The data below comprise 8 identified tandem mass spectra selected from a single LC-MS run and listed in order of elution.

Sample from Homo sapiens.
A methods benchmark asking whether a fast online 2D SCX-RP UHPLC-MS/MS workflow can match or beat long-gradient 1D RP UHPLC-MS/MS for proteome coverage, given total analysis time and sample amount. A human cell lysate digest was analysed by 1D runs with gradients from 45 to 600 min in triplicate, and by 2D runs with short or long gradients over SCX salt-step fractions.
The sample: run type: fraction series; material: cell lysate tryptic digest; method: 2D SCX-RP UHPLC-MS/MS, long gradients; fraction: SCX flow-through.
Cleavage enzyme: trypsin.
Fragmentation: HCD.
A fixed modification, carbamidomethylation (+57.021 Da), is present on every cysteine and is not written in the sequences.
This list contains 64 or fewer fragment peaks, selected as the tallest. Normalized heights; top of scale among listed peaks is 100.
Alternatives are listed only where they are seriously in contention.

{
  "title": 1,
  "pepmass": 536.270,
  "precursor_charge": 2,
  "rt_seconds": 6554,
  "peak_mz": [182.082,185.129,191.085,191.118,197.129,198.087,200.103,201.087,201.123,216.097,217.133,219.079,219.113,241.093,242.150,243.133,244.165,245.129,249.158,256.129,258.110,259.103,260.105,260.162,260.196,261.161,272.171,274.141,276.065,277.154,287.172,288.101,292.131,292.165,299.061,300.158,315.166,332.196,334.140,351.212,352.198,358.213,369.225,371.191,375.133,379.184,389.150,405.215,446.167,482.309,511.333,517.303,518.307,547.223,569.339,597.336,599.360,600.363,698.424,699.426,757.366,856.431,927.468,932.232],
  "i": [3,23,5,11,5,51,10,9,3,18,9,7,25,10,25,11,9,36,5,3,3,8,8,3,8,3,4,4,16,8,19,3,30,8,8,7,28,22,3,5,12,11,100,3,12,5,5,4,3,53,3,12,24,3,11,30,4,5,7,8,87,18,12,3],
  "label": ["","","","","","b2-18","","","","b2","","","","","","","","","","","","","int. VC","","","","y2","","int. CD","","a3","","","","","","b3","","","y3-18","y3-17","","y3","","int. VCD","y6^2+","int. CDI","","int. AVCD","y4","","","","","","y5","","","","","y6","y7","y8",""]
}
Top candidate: [+43.0058]-TAVCDIPPR
Estimated confidence: confident
Could also be: none
Mods: carbamylation on the N-terminus; Chemical formula: C44H74N14O15S; Neutral mass: 1070.525 Da

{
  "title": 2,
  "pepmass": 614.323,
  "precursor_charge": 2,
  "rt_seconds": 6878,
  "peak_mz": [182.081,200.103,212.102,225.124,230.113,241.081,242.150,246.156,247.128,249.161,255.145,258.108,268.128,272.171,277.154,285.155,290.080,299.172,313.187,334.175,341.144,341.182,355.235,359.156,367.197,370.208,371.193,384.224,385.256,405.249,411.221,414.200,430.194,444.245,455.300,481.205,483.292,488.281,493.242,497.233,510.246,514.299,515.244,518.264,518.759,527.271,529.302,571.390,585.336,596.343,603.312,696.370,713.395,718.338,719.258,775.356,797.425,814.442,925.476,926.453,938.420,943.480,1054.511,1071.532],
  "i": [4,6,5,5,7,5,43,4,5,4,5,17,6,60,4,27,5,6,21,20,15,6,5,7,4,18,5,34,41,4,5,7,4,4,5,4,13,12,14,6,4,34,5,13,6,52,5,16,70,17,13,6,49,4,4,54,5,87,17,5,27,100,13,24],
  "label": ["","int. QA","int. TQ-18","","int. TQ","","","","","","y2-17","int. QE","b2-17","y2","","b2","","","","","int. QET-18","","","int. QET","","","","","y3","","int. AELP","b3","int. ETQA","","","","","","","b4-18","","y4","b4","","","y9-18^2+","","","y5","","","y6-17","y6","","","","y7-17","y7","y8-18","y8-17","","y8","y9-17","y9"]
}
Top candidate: [+43.0058]-IQETQAELPR
Estimated confidence: confident
Could also be: none
Mods: carbamylation on the N-terminus; Chemical formula: C51H86N16O19; Neutral mass: 1226.631 Da

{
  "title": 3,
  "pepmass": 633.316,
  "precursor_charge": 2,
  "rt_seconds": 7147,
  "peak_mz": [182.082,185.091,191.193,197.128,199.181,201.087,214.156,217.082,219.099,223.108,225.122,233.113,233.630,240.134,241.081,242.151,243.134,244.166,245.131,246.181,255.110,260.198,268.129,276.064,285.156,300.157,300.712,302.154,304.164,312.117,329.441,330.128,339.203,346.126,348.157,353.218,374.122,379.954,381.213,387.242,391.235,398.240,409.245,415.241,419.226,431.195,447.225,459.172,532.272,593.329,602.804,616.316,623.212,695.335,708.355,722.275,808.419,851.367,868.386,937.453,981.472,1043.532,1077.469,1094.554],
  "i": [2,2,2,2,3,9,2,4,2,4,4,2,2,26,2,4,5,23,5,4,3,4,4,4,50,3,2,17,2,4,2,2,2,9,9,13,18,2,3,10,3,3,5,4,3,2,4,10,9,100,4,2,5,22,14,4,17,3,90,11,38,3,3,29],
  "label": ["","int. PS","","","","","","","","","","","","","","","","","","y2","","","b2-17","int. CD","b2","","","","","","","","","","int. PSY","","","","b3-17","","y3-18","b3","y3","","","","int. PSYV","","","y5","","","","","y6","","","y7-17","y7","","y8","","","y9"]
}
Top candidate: [+43.0058]-QLICDPSYVK
Estimated confidence: confident
Could also be: none
Mods: carbamylation on the N-terminus; Chemical formula: C55H88N14O18S; Neutral mass: 1264.617 Da

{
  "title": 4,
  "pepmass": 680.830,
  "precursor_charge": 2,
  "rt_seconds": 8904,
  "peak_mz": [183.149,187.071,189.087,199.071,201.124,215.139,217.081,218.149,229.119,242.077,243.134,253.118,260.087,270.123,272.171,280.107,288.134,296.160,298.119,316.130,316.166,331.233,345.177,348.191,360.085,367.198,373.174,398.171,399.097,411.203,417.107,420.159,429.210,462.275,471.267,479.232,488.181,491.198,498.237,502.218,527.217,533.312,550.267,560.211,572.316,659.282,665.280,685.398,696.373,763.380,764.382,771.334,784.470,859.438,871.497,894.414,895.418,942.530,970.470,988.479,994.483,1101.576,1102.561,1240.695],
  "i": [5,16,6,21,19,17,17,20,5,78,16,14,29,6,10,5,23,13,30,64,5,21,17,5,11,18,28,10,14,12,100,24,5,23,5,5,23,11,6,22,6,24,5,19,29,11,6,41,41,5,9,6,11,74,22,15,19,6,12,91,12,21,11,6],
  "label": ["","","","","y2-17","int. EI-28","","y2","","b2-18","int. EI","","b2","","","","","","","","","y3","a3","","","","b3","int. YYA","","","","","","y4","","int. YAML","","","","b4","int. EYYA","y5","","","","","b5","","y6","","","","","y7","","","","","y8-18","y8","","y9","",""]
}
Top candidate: [+43.0058]-SEIEYYAMLAK
Estimated confidence: confident
Could also be: none
Mods: carbamylation on the N-terminus; Chemical formula: C61H93N13O20S; Neutral mass: 1359.645 Da

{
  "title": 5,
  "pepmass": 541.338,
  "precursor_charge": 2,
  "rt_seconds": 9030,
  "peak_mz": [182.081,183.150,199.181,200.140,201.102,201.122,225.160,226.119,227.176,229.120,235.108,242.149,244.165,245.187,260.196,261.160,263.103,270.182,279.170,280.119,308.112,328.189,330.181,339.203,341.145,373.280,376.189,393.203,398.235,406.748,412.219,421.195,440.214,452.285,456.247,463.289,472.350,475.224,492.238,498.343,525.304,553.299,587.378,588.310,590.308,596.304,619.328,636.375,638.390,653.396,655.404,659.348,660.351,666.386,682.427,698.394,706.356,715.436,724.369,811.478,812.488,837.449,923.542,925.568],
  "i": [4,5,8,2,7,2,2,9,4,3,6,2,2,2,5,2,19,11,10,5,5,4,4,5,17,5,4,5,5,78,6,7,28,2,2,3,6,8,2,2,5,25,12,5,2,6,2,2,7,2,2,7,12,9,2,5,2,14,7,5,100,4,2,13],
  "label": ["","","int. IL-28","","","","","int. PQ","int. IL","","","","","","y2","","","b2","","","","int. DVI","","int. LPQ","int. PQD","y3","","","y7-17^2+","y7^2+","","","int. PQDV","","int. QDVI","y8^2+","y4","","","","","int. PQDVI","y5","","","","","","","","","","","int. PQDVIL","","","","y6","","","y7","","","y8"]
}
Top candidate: [+43.0058]-ILPQDVILK
Estimated confidence: confident
Could also be: none
Mods: carbamylation on the N-terminus; Chemical formula: C50H88N12O14; Neutral mass: 1080.661 Da

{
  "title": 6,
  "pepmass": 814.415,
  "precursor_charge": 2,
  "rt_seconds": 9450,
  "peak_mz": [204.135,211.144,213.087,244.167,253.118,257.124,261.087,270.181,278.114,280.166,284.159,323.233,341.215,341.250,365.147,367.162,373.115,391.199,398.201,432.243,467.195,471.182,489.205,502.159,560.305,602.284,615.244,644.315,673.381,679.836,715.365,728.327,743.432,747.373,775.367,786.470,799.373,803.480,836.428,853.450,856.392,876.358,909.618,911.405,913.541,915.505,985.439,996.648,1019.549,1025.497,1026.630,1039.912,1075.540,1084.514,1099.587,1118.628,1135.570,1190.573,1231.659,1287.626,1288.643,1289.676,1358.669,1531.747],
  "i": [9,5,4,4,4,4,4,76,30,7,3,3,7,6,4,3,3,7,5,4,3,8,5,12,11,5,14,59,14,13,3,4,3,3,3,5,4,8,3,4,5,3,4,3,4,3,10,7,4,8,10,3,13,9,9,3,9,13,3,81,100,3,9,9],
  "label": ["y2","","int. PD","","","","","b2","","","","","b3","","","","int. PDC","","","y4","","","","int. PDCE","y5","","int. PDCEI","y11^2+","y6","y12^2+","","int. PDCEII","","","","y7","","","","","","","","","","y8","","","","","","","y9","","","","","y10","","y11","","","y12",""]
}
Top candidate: [+43.0058]-LLAPDCEIIQEVGK
Estimated confidence: fairly confident
Could also be: none
Mods: carbamylation on the N-terminus; Chemical formula: C70H118N18O24S; Neutral mass: 1626.815 Da

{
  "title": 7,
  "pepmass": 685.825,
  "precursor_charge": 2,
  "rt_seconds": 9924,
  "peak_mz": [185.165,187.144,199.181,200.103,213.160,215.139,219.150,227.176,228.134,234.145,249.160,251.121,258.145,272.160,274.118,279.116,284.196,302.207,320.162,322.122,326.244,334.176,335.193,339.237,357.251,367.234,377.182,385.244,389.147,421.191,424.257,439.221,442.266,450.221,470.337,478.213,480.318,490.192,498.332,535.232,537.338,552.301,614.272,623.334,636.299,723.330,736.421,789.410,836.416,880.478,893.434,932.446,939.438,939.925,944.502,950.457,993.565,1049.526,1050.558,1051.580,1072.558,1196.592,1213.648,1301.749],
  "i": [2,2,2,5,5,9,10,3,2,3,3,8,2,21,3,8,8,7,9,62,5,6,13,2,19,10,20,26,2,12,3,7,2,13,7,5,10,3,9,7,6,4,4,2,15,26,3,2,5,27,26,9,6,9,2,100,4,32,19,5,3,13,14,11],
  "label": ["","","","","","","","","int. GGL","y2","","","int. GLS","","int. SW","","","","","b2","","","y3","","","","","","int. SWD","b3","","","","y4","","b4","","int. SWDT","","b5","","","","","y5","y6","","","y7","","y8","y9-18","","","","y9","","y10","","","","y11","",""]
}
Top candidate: [+43.0058]-MFVGGLSWDTSK
Estimated confidence: confident
Could also be: none
Mods: carbamylation on the N-terminus; Chemical formula: C61H91N15O19S; Neutral mass: 1369.635 Da

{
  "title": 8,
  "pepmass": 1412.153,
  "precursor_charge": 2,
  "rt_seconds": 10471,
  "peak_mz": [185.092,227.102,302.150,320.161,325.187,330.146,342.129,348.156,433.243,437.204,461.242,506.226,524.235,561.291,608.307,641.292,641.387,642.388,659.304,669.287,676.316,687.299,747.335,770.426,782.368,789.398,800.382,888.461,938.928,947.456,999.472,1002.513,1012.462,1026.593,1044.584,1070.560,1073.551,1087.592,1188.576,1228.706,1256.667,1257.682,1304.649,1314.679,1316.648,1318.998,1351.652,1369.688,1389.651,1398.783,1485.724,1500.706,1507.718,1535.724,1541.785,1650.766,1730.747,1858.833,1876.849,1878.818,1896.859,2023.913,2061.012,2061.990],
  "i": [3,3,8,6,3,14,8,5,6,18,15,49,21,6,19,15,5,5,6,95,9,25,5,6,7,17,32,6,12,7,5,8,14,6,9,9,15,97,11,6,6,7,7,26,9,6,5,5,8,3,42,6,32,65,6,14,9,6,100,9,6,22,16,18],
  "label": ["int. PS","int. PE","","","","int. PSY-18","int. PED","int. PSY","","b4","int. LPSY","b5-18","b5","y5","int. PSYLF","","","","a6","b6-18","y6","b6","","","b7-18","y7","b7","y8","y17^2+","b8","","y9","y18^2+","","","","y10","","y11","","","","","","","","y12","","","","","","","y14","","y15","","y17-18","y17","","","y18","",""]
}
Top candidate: [-17.0265]-QDLPSYLFPEDPSYDANVIDDEAVK
Estimated confidence: confident
Could also be: none
Mods: cyclisation to pyroglutamate on the N-terminus; Chemical formula: C127H183N27O46; Neutral mass: 2822.291 Da